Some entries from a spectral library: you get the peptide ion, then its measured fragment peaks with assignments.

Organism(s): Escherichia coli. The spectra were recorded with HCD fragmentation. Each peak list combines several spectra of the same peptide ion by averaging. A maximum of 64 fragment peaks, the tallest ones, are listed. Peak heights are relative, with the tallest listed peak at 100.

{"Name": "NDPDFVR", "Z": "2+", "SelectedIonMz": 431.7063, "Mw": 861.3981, "msms": [[70.029, 4], [70.065, 54, "imm(P)"], [72.081, 100, "imm(V)"], [74.060, 2], [84.045, 4], [84.081, 18], [86.097, 17], [87.055, 12, "a1"], [88.039, 15, "imm(D)"], [89.071, 2], [98.024, 5], [101.071, 4], [112.087, 2, "imm(R-NH3)"], [113.071, 2], [115.050, 2], [115.087, 2], [116.071, 2], [120.081, 32, "imm(F)"], [129.102, 11], [130.065, 2], [130.086, 3], [136.076, 3], [139.050, 2], [141.066, 3], [141.102, 3], [143.045, 7], [143.118, 3], [147.113, 5], [157.061, 5], [158.092, 5, "y1-NH3"], [159.113, 5], [167.045, 7], [170.060, 2], [175.119, 21, "y1"], [184.071, 14], [185.056, 9], [185.092, 5], [187.107, 3], [202.082, 11, "a2"], [212.067, 2, "b2-H2O"], [212.102, 2], [213.052, 3, "b2-NH3"], [219.149, 5], [230.077, 7, "b2"], [235.107, 2, "internal-DF-CO"], [257.161, 4, "y2-NH3"], [258.143, 4], [263.102, 2, "internal-DF"], [265.081, 2], [274.187, 4, "y2"], [316.173, 2], [317.171, 10, "y5²⁺"], [332.192, 2], [348.162, 2], [357.166, 5], [358.208, 3], [360.155, 4, "internal-PDF"], [421.255, 15, "y3"], [463.240, 2], [464.243, 2], [470.309, 2], [471.310, 2], [536.282, 11, "y4"], [633.334, 9, "y5"]]}
Probability: 99%

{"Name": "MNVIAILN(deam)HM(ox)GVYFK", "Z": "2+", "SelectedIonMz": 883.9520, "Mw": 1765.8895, "msms": [[120.082, 13, "imm(F)"], [129.103, 24, "y1-H2O"], [130.087, 14, "y1-NH3"], [133.044, 15], [136.076, 19, "imm(Y)"], [147.113, 30, "y1"], [155.081, 9], [175.120, 16], [185.165, 59], [200.103, 9], [201.124, 11], [213.160, 38], [214.120, 10], [217.082, 19], [246.091, 100, "b2"], [260.198, 10], [261.155, 20], [268.166, 13], [282.182, 10], [284.198, 10, "internal-VIA"], [300.194, 10], [302.262, 14], [345.159, 69, "b3"], [370.246, 10], [371.232, 12], [377.113, 11], [388.256, 14], [397.209, 10], [398.241, 14, "internal-NVIA"], [408.224, 19], [457.246, 9, "y3"], [458.247, 9, "b4"], [529.283, 17, "b5"], [541.710, 21], [555.811, 21], [571.257, 16], [598.257, 9], [657.360, 18], [687.408, 15], [691.286, 47], [699.805, 13], [728.400, 9], [741.322, 12], [750.385, 9], [755.314, 78], [761.381, 9], [797.860, 18], [811.862, 15], [813.872, 10], [820.862, 31], [833.433, 12, "y7-CH4SO"], [875.905, 67], [881.425, 12], [897.435, 13, "y7"], [948.455, 13, "y8-CH4SO"], [1012.462, 13, "y8"], [1061.543, 9, "y9-CH4SO"], [1082.424, 13], [1091.563, 39], [1110.616, 86], [1125.561, 9, "y9"], [1178.587, 15], [1245.662, 10, "y11-CH4SO"], [1381.570, 14]]}
Probability: 99%

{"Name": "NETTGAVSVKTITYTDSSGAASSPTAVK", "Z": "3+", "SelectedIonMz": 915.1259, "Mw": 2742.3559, "msms": [[189.087, 1], [201.087, 4], [204.135, 2], [237.123, 7], [246.181, 3, "y2"], [284.161, 2], [298.176, 7, "internal-TIT-H2O"], [314.171, 2], [316.187, 9, "internal-TIT"], [317.219, 1, "y3"], [348.155, 1, "internal-TYT-H2O"], [366.165, 2, "internal-TYT"], [367.196, 2], [461.239, 4], [481.193, 3, "internal-TYTD"], [515.320, 8, "y5"], [580.299, 1], [602.351, 4, "y6"], [670.351, 1], [687.377, 8], [689.382, 7, "y7"], [760.419, 7, "y8"], [831.456, 3, "y9"], [888.476, 10, "y10"], [944.521, 2], [971.522, 1], [975.508, 7, "y11"], [988.541, 100], [995.528, 1], [1062.545, 7, "y12"], [1110.546, 2], [1177.569, 9, "y13"], [1278.619, 9, "y14"], [1441.677, 4, "y15"], [1542.727, 4, "y16"], [1756.865, 3, "y18"], [1758.836, 1]]}
Probability: 99%